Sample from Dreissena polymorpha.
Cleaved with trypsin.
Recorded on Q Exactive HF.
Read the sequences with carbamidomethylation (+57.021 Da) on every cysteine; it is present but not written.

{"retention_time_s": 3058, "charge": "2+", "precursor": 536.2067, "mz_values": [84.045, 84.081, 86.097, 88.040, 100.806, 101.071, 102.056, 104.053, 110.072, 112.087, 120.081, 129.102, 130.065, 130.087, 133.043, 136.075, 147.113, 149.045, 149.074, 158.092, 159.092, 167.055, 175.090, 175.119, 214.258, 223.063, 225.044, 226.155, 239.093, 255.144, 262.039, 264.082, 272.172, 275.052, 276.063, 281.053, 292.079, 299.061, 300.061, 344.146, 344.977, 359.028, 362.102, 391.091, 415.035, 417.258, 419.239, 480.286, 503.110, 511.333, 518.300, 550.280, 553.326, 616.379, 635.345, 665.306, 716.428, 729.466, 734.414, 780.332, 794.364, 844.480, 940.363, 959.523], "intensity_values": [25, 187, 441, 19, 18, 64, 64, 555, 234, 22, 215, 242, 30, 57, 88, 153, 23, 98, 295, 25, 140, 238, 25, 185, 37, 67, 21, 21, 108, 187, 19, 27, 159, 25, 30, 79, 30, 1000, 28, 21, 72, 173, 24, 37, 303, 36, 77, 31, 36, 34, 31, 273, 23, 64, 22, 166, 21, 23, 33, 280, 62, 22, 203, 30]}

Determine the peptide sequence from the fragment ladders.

Precursor: m/z 536.2067; charge: 2+; neutral mass: 1070.399 Da.

y-ion ladder, read starting at the C-terminus, from H2O plus a proton (19.018):
y1 175.119: +156.101 = R
y2 272.172: +97.053 = P
y3 419.239: +147.067 = F
y4 550.280: +131.041 = M
y5 665.306: +115.026 = D
y6 780.332: +115.026 = D
y7 940.363: +160.031 = C(+57.02)
From the end of the y ladder to the whole peptide (MH+): 131.04 = M

The spectrum is assigned to MCDDMFPR, calculated mass 1070.398 Da.

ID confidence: near certain, 99%
Peak assignments:
88.040  Imm-D
104.053  Imm-M
112.087  Imm-R-NH3
120.081  Imm-F
133.043  Imm-C(cam)
158.092  y1-NH3
175.119  y1
255.144  y2-NH3
264.082  a2
272.172  y2
292.079  b2
362.102  internal DDM
391.091  internal CDD
419.239  y3
550.280  y4
665.306  y5
780.332  y6
940.363  y7